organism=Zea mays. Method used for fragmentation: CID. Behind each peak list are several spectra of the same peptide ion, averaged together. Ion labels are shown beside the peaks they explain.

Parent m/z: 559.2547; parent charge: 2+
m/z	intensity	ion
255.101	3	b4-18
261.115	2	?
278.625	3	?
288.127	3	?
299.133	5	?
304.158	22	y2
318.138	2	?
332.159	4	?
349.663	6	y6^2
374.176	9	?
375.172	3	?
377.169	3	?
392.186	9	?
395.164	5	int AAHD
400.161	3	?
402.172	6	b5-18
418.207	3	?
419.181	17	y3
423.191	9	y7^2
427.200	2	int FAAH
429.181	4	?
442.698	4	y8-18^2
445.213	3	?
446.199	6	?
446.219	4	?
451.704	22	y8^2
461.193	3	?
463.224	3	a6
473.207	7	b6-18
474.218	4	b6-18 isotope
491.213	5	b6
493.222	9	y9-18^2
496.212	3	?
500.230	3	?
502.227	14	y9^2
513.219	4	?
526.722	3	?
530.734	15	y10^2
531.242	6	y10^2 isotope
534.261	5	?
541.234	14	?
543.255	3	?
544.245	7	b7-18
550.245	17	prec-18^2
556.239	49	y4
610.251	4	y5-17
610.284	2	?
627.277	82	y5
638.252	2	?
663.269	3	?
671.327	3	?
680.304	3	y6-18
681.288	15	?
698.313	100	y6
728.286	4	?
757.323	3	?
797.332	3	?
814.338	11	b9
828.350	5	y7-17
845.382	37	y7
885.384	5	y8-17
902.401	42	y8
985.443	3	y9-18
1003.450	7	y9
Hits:
1) GGTGFAAHDER (high, 99%)
Chemical formula: C46H68N16O17
Backbone bonds with an ion: 9 of 10